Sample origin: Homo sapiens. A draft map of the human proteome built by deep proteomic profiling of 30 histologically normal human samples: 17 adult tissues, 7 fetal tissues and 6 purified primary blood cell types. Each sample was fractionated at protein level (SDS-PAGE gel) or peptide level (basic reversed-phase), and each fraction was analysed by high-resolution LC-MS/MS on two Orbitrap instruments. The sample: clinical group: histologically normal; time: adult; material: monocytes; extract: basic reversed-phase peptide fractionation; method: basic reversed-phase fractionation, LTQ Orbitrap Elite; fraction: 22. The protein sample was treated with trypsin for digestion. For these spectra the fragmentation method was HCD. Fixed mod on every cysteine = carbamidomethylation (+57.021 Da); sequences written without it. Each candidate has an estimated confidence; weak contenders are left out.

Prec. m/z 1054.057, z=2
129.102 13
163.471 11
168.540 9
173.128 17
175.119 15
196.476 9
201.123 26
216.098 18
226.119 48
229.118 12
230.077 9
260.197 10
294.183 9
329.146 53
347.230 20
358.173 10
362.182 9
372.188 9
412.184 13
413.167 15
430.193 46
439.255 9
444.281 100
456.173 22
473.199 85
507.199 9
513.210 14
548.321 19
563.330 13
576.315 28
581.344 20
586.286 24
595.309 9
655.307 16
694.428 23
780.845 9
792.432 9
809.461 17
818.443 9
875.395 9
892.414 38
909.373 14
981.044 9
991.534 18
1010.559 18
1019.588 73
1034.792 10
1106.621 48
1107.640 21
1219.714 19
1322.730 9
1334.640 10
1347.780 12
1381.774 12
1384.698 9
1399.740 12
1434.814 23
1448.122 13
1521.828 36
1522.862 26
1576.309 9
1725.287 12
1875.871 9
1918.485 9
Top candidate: [Carbamyl]-TVNDLSSQLSPLDLHPSLK
Reliability: firm
Modifications: carbamylation on the N-terminus | Share of listed intensity explained: 66% | Bond coverage: 14 of 18 | From protein: Utrophin (UTRN, P46939) | Residues: 2751-2769 | Species: Homo sapiens
What each peak is:
ion	m/z
y1-H2O	129.102
internal LS-CO	173.128
internal LS	201.123
internal SQ	216.098
b2-H2O	226.119
internal DL	229.118
internal ND	230.077
y2	260.197
internal VND	329.146
y3	347.230
b3	358.173
internal NDLS	430.193
internal PLDL	439.255
y4	444.281
b4-NH3	456.173
b4	473.199
y5-H2O	563.330
internal PLDLH	576.315
y5	581.344
b5	586.286
b6-H2O	655.307
y6	694.428
y7-NH3	792.432
y7	809.461
y9	1019.588
y10	1106.621
y11	1219.714
y12	1347.780
y13	1434.814
y14	1521.828